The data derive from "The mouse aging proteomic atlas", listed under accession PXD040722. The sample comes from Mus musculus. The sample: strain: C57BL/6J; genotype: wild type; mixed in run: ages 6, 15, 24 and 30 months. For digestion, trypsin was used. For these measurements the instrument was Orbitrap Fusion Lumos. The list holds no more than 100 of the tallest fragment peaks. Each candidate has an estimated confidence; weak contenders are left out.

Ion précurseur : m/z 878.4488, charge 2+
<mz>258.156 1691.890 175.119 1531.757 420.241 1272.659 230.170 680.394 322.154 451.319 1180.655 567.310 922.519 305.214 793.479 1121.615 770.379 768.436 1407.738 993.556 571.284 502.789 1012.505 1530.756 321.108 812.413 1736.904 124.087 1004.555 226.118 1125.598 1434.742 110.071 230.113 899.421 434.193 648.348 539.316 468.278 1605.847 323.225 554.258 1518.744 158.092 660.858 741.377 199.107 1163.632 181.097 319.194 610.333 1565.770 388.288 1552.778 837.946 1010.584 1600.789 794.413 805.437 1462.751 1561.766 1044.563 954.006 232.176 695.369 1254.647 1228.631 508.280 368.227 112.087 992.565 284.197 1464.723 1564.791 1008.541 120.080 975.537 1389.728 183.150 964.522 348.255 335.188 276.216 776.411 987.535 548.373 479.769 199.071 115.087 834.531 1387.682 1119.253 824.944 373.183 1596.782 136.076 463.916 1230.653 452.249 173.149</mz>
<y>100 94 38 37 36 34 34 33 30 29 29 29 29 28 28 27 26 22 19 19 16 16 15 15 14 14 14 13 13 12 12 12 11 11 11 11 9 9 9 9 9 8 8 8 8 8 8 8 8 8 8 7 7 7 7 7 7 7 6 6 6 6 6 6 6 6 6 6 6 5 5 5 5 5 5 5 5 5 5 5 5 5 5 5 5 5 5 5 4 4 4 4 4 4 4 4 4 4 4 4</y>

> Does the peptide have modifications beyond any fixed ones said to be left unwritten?
Yes, this peptide carries a TMTpro tag on the N-terminus and oxidation on M11.

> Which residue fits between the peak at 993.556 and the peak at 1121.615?
The residue matching the gap of 128.059 is glutamine (Q), residue mass 128.059.

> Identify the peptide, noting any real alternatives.
(+304.21)-DFLLEAQPTDM(+15.99)R (confident)

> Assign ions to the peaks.
112.087 → imm R-NH3
120.080 → imm F
158.092 → y1-NH3
175.119 → y1
258.156 → y2-CH4SO
305.214 → intact tag
322.154 → y2
373.183 → y3-CH4SO
420.241 → b1
539.316 → a2
567.310 → b2
571.284 → y5-CH4SO
680.394 → b3
770.379 → y7-CH4SO
793.479 → b4
899.421 → y8-CH4SO
922.519 → b5
993.556 → b6
1012.505 → y9-CH4SO
1121.615 → b7
1272.659 → y11-CH4SO
1434.742 → b10